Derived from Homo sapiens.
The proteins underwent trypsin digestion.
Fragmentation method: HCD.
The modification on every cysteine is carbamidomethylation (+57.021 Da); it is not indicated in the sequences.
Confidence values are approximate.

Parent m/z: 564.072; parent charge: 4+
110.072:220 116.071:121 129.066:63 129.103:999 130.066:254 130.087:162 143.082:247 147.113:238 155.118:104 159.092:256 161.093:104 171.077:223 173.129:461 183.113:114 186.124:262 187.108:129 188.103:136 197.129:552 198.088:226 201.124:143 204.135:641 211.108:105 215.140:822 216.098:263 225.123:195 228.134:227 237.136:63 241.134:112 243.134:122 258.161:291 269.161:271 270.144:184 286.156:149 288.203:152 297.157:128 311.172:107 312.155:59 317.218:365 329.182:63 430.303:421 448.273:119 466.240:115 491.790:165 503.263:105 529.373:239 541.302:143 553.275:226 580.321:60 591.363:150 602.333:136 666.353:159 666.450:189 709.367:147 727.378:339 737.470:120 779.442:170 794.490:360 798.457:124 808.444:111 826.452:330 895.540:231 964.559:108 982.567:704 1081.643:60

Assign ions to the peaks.
147.113 -> y(1) +K, 204.135 -> y(2) +G, 317.218 -> y(3) +L, 430.303 -> y(4) +L, 529.373 -> y(5) +V, 737.470 -> y(7) +AH, 794.490 -> y(8) +G, 895.540 -> y(9) +T, 448.273 -> y(9)^2, 982.567 -> y(10) +S, 491.790 -> y(10)^2, 1081.643 -> y(11) +V, 243.134 -> b(2) +EL, 129.103 -> y(1)-H2O, 130.087 -> y(1)-NH3, 186.124 -> y(2)-H2O, 187.108 -> y(2)-NH3, 964.559 -> y(10)-H2O, 225.123 -> b(2)-H2O, 312.155 -> b(3)-H2O, 541.302 -> b(5)-H2O, 727.378 -> b(6)-H2O, 826.452 -> b(7)-H2O, 215.140 -> a(2), 129.066 -> internal-GA, 173.129 -> internal-LS-CO, 183.113 -> internal-LS-H2O, 188.103 -> internal-NT-CO, 198.088 -> internal-NT-H2O, 201.124 -> internal-LS, 216.098 -> internal-NT, 228.134 -> internal-LN, 237.136 -> internal-HV, 258.161 -> internal-WV-CO, 286.156 -> internal-WV, 311.172 -> internal-LNT-H2O, 329.182 -> internal-LNT, 503.263 -> internal-STKW, 110.072 -> immonium H, 159.092 -> immonium W

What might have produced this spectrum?
* ELSTKWVLNTVSTGAHVLLGK, probability 99%

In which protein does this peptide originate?
Glucokinase regulatory protein (GCKR, Q14397), residues 479 to 499.

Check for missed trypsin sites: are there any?
missed=1; after K5.